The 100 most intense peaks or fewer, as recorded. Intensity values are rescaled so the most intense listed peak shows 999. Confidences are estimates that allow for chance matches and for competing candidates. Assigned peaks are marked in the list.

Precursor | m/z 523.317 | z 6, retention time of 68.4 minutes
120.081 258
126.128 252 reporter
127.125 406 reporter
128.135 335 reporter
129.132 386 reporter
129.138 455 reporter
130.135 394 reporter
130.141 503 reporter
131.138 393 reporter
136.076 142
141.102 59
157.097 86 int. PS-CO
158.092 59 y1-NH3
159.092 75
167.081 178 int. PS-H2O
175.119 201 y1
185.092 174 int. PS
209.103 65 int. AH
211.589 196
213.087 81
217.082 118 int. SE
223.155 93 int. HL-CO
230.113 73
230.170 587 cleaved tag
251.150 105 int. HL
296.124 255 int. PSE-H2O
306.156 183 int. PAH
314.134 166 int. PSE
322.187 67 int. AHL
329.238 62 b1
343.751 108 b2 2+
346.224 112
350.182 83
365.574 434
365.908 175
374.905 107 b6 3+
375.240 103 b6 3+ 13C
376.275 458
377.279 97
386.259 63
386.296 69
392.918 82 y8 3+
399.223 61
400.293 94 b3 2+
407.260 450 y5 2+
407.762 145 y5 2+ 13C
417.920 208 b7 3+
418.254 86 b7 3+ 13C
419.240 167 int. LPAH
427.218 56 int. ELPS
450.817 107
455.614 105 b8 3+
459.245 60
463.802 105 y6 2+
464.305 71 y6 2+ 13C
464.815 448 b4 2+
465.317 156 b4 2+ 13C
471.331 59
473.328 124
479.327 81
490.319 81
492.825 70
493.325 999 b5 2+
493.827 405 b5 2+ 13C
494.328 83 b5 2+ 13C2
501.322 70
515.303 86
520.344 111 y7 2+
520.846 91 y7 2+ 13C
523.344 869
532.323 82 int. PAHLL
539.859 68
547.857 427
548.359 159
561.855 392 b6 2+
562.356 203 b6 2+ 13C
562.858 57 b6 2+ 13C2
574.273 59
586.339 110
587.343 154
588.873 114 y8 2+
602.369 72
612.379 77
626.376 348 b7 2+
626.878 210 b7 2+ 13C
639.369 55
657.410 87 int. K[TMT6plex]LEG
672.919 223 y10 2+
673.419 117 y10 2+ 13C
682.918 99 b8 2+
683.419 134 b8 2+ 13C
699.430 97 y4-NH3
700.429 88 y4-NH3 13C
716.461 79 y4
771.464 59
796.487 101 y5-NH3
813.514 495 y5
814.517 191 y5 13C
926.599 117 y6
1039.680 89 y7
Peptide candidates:
- [TMT6plex]-VK[TMT6plex]LEGHELPSELPAHLLPPSK[TMT6plex]R - near certain, 99%
PTMs: a TMT 6/10/11-plex tag on the N-terminus, a TMT 6/10/11-plex tag on K2 and a TMT 6/10/11-plex tag on K21 | Elemental formula: C135[13C]12H243N34[15N]3O37 | Share of listed intensity explained: 71% | Bonds covered: 15 of 21 | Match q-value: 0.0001 | Source protein: EH domain-containing protein 3 (Ehd3, Q9QXY6) | Protein positions: 510-531 | Taxon: Mus musculus | Neutral mass: 3133.858 Da | Order taken from the database: P9-L12, P13-A14, P19-K21

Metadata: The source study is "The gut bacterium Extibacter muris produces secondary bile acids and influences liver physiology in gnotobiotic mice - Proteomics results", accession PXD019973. Sampled organism(s): Mus musculus. Sample conditions: material: liver. The sample was digested using trypsin. The instrument used was Q Exactive HF.